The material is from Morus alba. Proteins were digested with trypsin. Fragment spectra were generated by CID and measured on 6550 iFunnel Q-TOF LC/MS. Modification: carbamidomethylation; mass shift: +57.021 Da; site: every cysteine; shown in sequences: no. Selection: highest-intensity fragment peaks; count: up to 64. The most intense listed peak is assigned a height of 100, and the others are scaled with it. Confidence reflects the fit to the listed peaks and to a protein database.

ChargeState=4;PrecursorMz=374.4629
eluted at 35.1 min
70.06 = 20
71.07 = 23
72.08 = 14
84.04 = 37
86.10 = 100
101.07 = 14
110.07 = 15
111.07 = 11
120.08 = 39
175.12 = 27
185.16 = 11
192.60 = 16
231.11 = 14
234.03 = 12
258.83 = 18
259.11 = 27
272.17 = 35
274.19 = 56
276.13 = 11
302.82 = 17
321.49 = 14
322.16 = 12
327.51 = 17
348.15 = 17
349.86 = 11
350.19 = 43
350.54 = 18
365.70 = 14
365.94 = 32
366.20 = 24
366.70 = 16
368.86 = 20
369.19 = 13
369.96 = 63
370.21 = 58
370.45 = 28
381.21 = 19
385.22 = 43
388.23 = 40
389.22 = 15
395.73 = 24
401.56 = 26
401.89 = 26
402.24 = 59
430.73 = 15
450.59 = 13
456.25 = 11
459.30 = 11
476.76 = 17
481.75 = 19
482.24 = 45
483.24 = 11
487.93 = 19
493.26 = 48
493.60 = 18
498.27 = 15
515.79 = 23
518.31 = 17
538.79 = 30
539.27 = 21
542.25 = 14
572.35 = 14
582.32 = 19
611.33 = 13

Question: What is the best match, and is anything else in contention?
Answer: QFGPIKHDGIQVR
Est. probability: 90%

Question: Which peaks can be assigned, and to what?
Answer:
* 175.12 = y1+
* 274.19 = y2+
* 402.24 = y3+
* 572.35 = y5+
* 476.76 = y8++
* 456.25 = y12+++
* 276.13 = b2+
* 385.22 = y3-NH3+
* 259.11 = b2-NH3+
* 101.07 = a1+
* 70.06 = imm. P
* 72.08 = imm. V
* 84.04 = imm. Q-NH3
* 86.10 = imm. L/I
* 120.08 = imm. F

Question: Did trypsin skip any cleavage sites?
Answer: 1, on the C-terminal side of K6.